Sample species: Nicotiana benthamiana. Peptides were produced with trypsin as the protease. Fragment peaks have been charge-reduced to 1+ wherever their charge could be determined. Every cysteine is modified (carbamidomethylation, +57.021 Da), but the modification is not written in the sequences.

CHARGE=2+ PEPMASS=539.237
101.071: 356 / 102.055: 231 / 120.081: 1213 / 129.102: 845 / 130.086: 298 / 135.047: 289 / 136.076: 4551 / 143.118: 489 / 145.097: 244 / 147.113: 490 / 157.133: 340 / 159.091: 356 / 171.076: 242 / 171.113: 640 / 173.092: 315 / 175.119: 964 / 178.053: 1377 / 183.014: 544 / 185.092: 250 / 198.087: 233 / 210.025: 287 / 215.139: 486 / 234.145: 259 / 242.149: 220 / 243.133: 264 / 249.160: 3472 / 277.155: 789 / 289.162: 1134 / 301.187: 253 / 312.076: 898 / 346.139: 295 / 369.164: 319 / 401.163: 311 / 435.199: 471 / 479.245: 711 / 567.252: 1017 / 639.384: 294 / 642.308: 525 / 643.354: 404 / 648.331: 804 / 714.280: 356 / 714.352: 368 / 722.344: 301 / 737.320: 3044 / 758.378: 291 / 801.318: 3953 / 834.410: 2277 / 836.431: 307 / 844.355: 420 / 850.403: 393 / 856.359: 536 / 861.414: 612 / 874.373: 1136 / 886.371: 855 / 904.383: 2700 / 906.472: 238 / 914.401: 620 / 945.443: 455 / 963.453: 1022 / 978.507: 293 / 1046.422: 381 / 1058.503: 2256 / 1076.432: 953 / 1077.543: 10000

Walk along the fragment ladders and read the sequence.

Neutral precursor mass: 1076.459 Da, from m/z 539.237 at charge 2+.

Series: y; read from: C-terminus; start: water plus a proton (19.018):
y1 175.119: +156.101 = R
y2 289.162: +114.043 = N
y4 567.252: +278.090 = a gap (could be D + Y, or F + M, or M + M(+15.99), in either order)
y5 714.280: +147.028 = M(+15.99)
y6 801.318: +87.038 = S
y7 914.401: +113.083 = L/I
Step from the last y ion to MH+: 163.07 = Y

These singly charged ions give only part of the sequence: YLSM[Oxidation]{278.090}NR. L is written for L/I.

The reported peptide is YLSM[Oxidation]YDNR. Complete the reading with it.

YD weighs 278.090, for the gap of 278.090.
Whole peptide: calculated 1076.460 Da, measured 1076.459.

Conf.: firm, 99%
Peak identities:
  175.119 y1
  289.162 y2
  567.252 y4
  714.280 y5
  801.318 y6
  401.163 y6++
  914.401 y7
  277.155 b2
  737.320 y6-CH4SO
  369.164 y6-CH4SO++
  850.403 y7-CH4SO
  249.160 a2
  136.076 imm(Y)